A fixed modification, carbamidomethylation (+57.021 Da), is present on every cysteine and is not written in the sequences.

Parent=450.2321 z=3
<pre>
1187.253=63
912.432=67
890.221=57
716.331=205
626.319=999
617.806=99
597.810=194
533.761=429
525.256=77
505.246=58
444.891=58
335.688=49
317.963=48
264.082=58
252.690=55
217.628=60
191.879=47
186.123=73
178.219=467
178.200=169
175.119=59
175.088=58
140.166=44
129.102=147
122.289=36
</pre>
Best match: PGKGHRPFHCR (confidence 99%)
Mods: only the fixed ones; Formula: C58H89N23O13S; Calculated monoisotopic mass: 1347.6731 Da; Bond coverage: 6 of 10; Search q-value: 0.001; Neutral mass: 1347.674 Da; Order not shown by the fragments: H5-R6, P7-C10
Peak annotations: {"175.12": "y1 +R", "716.33": "y5", "505.25": "y7++ +HR", "533.76": "y8++ +G", "597.81": "y9++ +K", "626.32": "y10++ +G", "617.81": "y10-NH3++", "186.12": "GK internal"}

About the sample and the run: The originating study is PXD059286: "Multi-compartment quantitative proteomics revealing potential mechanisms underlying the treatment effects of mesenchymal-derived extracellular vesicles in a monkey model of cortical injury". The sample analysed here came from Macaca mulatta. Aged female rhesus monkeys received a cortical injury to the hand area of primary motor cortex and were given intravenous vehicle (PBS) or mesenchymal stromal cell-derived extracellular vesicles; brain tissue, CSF and plasma proteomes were profiled over time. These runs are depleted plasma collected 14 days after injury, before the second infusion, from six monkeys. Sample conditions: material: depleted plasma; health: cortical injury of primary motor cortex; time: 14 days after injury (before second infusion). Protein cleavage by trypsin. Data were collected with HCD fragmentation on Orbitrap Fusion Lumos.